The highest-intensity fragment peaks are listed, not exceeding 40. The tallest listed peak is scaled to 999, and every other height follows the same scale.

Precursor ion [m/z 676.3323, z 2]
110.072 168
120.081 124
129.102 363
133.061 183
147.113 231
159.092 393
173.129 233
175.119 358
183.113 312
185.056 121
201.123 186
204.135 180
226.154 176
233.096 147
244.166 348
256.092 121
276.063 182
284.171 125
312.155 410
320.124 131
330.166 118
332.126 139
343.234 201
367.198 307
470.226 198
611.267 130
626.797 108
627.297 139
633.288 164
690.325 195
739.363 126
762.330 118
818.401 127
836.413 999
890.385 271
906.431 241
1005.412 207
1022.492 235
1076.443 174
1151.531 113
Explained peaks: y1 +K 147.113, y2 +G 204.135, y3 +Y 367.198, y5 +ED 611.267, y6 +K 739.363, y7 +P 836.413, y8 +W 1022.492, y9 +E 1151.531, y10²⁺ +T 626.797, b2 +VT 201.123, b3 +E 330.166, y1-H2O 129.102, y7-H2O 818.401, b2-H2O 183.113, b3-H2O 312.155, a2 173.129, internal PK 226.154, internal PKED 470.226, internal PKEDY 633.288, immonium W 159.092, y10²⁺ isotope 627.297
Top candidate: VTEWPKEDYGK
Match probability: 0.99
Mods: none
Elemental formula: C62H90N14O20
Explained intensity: 60%
Bond coverage: 9 of 10
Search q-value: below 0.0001
Observed mass: 1350.650 Da

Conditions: The sample analysed here came from Dreissena rostriformis bugensis. Sample details: material: digestive gland. The protease used was trypsin. Spectra were acquired on Q Exactive HF-X.